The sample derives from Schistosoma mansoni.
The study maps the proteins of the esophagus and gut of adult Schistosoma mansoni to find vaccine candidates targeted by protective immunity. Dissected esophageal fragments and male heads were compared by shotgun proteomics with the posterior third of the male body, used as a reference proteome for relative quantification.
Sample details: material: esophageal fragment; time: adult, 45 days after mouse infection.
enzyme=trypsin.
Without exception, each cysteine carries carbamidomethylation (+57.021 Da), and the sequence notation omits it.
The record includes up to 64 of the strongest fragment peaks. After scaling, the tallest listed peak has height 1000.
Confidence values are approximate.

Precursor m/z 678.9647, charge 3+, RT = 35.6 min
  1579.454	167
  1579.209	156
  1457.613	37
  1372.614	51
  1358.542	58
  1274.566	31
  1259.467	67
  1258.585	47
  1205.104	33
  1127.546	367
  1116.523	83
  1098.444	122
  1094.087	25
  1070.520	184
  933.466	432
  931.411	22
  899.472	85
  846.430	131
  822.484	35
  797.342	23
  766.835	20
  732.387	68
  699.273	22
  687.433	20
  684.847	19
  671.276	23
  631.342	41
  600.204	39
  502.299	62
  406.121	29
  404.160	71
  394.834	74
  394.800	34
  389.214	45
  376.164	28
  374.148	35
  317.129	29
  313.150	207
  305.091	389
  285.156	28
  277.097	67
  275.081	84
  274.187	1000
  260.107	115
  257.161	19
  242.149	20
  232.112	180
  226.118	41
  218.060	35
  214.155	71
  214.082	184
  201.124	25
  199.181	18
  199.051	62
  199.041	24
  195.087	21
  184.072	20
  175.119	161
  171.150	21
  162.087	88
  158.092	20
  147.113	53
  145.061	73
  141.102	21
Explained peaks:
- 145.06: b2
- 158.09: y1-17
- 175.12: y1
- 195.09: internal GH
- 218.06: internal GC
- 232.11: internal CV-28
- 257.16: y2-17
- 260.11: internal CV
- 274.19: y2
- 275.08: internal CN
- 277.10: a3
- 305.09: b3
- 317.13: internal GCV
- 374.15: internal VCN
- 376.16: a4
- 389.21: y3
- 404.16: b4
- 406.12: internal CNM
- 502.30: y4
- 631.34: y5
- 732.39: y6
- 766.84: y13^2+
- 846.43: y7
- 933.47: y8
- 1070.52: y9
- 1127.55: y10
- 1258.59: y11
Peptide: SGCVVCNMGHSNTEIDVR
ID confidence: 0.99
Chemical formula: C79H131N27O30S3 | Precursor mass error: +0.3 ppm | Share of listed intensity explained: 64% | Bonds covered: 15 of 17 | Observed mass: 2033.872 Da